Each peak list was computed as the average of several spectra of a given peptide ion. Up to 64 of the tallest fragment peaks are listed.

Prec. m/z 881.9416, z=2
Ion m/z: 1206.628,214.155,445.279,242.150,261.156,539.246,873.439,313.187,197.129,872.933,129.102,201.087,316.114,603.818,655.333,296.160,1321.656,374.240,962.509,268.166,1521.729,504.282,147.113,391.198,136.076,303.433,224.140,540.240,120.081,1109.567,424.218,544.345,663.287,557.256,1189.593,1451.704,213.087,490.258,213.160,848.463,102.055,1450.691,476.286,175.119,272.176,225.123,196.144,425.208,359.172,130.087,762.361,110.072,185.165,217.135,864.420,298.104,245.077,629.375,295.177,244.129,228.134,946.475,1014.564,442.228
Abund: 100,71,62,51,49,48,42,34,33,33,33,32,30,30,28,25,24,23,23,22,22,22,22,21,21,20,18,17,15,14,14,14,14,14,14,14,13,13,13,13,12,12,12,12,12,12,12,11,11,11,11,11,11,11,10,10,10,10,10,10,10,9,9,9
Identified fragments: y1 +K (147.113) | y2 +N (261.156) | y3 +L (374.240) | y4 +A (445.279) | y5 +V (544.345) | y7 +NW[Trp->Kynurenin] (848.463) | y8 +N (962.509) | y9 +F (1109.567) | y10 +P (1206.628) | y10++ (603.818) | y11 +D (1321.656) | y12 +E (1450.691) | y13 +A (1521.729) | b2 +QL (242.150) | b3 +A (313.187) | b4 +E (442.228) | b5 +D (557.256) | y1-H2O (129.102) | y1-NH3 (130.087) | y2-NH3 (244.129) | y10-NH3 (1189.593) | b2-H2O (224.140) | b2-NH3 (225.123) | b3-H2O (295.177) | b3-NH3 (296.160) | b4-H2O (424.218) | b4-NH3 (425.208) | b5-H2O (539.246) | a2 (214.155) | prec-H2O++ (872.933) | int(AE) (201.087) | int(DP) (213.087) | int(LN) (228.134) | int(ED) (245.077) | int(AED-H2O) (298.104) | int(AED) (316.114) | int(PFN) (359.172) | int(PFNNW[Trp->Kynurenin]) (663.287) | int(PFNNW[Trp->Kynurenin]V) (762.361) | imm(E) (102.055) | imm(F) (120.081) | b5-H2O M+1 (540.240) | prec-H2O++ M+1 (873.439) | y12 M+1 (1451.704)
First choice: QLAEDPFNNW[Trp->Kynurenin]VALNK
Match confidence: near certain, 99%
PTMs: oxidation to kynurenine on W10
Molecular formula: C79H119N21O25
Theoretical neutral mass: 1761.8686 Da
Intensity explained: 77%
Bond coverage: 12 of 14
From protein: Small ribosomal subunit protein bS1 (rpsA, P0AG67)
Stretches of unproven order: Q1-L2, N9-W10

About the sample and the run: Species: Escherichia coli. Tandem mass spectra were obtained by HCD.